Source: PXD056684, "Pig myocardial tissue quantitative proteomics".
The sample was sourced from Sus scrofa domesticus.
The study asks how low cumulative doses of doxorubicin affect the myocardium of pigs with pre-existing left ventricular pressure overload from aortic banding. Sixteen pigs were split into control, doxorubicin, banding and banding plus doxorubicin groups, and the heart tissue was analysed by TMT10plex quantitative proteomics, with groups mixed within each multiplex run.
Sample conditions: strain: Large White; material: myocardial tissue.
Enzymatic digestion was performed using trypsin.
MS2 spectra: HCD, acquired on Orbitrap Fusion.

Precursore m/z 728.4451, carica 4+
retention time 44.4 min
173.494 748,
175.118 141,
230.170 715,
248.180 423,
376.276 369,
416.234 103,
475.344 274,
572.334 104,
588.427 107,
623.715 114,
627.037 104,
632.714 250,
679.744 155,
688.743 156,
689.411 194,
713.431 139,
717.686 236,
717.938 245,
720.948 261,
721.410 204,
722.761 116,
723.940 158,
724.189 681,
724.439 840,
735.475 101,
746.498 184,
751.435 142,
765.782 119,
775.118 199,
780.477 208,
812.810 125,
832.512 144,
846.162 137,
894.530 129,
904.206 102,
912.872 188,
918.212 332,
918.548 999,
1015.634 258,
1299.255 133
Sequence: (tmt)-ADRPATGEGK(tmt)PK(tmt)PATSALVK(tmt) (confidence 99%)
Share of listed intensity explained: 51%; Bond coverage: 10 of 19; Precursor neutral mass: 2909.751 Da
Fragment assignments: 230.17 tag ion, 376.28 y1, 416.23 b2, 475.34 y2, 572.33 b3, 588.43 y3, 632.71 b12^3, 688.74 b14^3, 721.41 b10^2, 723.94 precursor-H2O^4, 724.19 precursor-NH3^4, 724.44 precursor-NH3^4 M+1, 735.48 y10^2, 746.50 y5, 751.44 b16^3, 775.12 b17^3, 780.48 y17^3, 812.81 b18^3, 832.51 y18^3, 1015.63 y8